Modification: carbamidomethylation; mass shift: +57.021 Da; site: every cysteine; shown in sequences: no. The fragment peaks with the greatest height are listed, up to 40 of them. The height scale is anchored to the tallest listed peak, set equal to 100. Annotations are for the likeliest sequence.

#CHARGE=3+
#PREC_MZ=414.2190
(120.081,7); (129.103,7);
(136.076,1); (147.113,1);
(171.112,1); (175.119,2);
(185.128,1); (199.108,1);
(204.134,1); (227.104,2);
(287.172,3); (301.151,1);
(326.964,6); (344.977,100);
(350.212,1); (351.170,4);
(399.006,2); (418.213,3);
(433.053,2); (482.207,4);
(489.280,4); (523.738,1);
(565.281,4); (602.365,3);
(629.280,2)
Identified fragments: y1 147.113 | y2 204.134 | y3 351.170 | y4 482.207 | y5 629.280 | y1-H2O 129.103 | y3-CH4SO 287.172 | y4-CH4SO 418.213 | y5-CH4SO 565.281 | immonium F 120.081
Best match: LKPTTAFMM[Oxidation]GK
Posterior probability: 80%
Close rivals: LKPTTAFM[Oxidation]MGK 5%
Neutral mass: 1239.635 Da

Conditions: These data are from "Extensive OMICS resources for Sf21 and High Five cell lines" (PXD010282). Organisms in this study: Spodoptera frugiperda and Trichoplusia ni. Experimental condition: strain: High Five; material: cells; extract: tryptic peptides, high pH reversed-phase prefractionated; method: MaxQuant Andromeda peak list, HCD FTMS. The protein sample was treated with trypsin for digestion. Fragments with a clear isotope pattern were recalculated as singly charged ions.